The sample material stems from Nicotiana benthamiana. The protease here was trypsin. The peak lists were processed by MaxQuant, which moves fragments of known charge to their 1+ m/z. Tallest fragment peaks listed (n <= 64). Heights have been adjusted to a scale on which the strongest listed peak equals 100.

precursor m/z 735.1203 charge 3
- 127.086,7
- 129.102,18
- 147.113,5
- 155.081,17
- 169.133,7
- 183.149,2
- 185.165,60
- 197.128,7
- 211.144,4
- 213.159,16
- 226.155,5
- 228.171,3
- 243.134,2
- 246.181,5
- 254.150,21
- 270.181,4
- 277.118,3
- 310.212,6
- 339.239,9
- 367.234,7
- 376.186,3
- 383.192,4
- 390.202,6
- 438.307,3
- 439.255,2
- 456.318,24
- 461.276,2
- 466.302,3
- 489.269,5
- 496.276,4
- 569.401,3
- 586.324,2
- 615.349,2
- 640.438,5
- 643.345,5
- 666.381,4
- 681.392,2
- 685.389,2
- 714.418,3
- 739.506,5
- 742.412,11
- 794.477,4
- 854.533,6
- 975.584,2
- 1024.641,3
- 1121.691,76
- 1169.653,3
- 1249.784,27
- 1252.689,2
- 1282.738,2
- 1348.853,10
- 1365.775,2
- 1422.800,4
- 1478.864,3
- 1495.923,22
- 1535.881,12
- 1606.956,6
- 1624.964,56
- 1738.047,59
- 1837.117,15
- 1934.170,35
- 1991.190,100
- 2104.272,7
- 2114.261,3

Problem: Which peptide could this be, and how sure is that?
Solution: {"VIGPVIEFVKPGIDVALPLVK": "99%"}

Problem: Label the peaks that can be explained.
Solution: 127.086: internal GP-CO, 129.102: y1-H2O, 147.113: y1, 155.081: internal GP, 169.133: internal PV-CO, 183.149: internal LP-CO, 185.165: a2, 197.128: internal PV, 211.144: internal LP, 213.159: b2, 226.155: internal KP, 228.171: y2-H2O, 243.134: internal IE, 246.181: y2, 254.150: internal GPV, 270.181: b3, 277.118: internal EF, 310.212: internal PVI, 339.239: a4, 367.234: b4, 376.186: internal EFV, 383.192: internal PGID, 390.202: internal IEF, 438.307: y4-H2O, 439.255: internal PVIE, 456.318: y4, 466.302: b5, 489.269: internal VIEF, 569.401: y5, 586.324: internal PVIEF, 640.438: y6, 685.389: internal PVIEFV, 739.506: y7, 854.533: y8, 1024.641: y10, 1121.691: y11, 1249.784: y12, 1348.853: y13, 1495.923: y14, 1606.956: y15-H2O, 1624.964: y15, 1738.047: y16, 1837.117: y17, 1934.170: y18, 1991.190: y19, 2104.272: y20

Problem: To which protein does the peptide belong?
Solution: Calcium sensing receptor, chloroplastic (LOC107781793, A0A1S3Z100, Nicotiana tabacum), residues 100 to 120 (other genes whose proteins hold it: 1).